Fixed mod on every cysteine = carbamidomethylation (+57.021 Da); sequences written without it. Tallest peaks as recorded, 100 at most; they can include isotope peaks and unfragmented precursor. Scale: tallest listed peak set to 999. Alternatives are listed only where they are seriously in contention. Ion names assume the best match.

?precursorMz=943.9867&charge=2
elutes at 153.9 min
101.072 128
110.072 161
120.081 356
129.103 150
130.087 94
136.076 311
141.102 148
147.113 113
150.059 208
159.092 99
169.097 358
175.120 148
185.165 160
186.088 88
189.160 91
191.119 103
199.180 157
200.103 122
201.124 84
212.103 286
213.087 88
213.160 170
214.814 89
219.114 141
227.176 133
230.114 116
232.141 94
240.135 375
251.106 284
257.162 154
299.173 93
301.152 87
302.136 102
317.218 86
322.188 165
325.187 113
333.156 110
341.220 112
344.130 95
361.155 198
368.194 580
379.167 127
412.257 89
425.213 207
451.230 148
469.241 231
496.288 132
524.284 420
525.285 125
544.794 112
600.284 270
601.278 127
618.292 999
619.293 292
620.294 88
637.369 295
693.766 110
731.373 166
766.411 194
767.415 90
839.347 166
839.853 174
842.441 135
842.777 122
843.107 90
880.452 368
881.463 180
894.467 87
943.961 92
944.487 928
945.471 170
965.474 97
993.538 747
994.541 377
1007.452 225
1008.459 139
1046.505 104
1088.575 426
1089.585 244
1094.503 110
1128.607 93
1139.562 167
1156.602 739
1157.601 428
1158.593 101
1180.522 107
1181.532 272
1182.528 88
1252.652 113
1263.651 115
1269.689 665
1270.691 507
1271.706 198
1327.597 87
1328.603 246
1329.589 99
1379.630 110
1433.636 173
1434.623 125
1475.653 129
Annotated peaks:
101.072,imm(Q)
110.072,imm(H)
136.076,imm(Y)
150.059,y(1)
169.097,b(2)-H2O
185.165,internal-VI-CO
200.103,internal-AQ
212.103,internal-QT-H2O
213.160,internal-VI
230.114,internal-QT
240.135,internal-PAA
251.106,y(2)
301.152,internal-AQT
361.155,y(3)-H2O
368.194,internal-PAAQ
379.167,y(3)
425.213,b(4)
469.241,internal-PAAQT
496.288,a(5)
524.284,b(5)
525.285,b(5) isotope
600.284,y(6)-H2O
618.292,y(6)
619.293,y(6) isotope
620.294,y(6) 2nd isotope
637.369,b(6)
731.373,y(7)
766.411,b(7)
767.415,b(7) isotope
880.452,b(8)
881.463,b(8) isotope
894.467,y(16) 2+
993.538,b(9)
994.541,b(9) isotope
1128.607,a(10)
1139.562,b(10)-NH3
1156.602,b(10)
1157.601,b(10) isotope
1252.652,b(11)-NH3
1269.689,b(11)
1270.691,b(11) isotope
Candidate peptides:
#1 VSTHVIENIYLPAAQTM, probability 99%
Molecular formula: C84H135N21O26S
Monoisotopic mass: 1885.9608 Da
Bond coverage: 12 of 16
Cleavage: one end was not made by the enzyme

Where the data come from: Peptides were generated by digestion with trypsin. How were the spectra acquired? On Q Exactive, using HCD.